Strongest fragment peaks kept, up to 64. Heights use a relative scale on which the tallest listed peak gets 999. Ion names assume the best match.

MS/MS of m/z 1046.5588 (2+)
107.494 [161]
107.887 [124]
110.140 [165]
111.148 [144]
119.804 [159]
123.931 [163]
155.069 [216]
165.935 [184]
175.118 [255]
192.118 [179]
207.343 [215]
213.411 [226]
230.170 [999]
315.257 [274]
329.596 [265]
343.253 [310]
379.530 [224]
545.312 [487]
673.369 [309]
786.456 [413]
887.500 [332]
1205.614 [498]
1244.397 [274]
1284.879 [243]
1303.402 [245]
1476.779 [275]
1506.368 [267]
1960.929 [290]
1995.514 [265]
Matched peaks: y1 (175.12); whole tag (230.17); a1 (315.26); b1 (343.25); b3 (545.31); b5 (673.37); b6 (786.46); b7 (887.50); y10 (1205.61); y13 (1476.78)
Top candidate: [+229.1629]-LSDAGITPLFLTSQEDR (highly likely)
Modifications: a TMT 6/10/11-plex tag on the N-terminus; Elemental formula: C89[13C]4H151N22[15N]O31; Calculated monoisotopic mass: 2091.1051 Da; Mass error: -1.0 ppm; Intensity explained: 51%; Cleavages seen: 7 of 16; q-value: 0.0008; Taxon: Felis catus; Observed mass: 2091.103 Da; Residues the ladder does not order: S2-D3, P8-D16

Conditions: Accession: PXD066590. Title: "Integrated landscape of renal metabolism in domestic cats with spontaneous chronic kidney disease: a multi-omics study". This sample is of Felis catus origin. Conditions of this sample: material: kidney cortex. Digestion was done with trypsin. Data acquired on Orbitrap Fusion Lumos.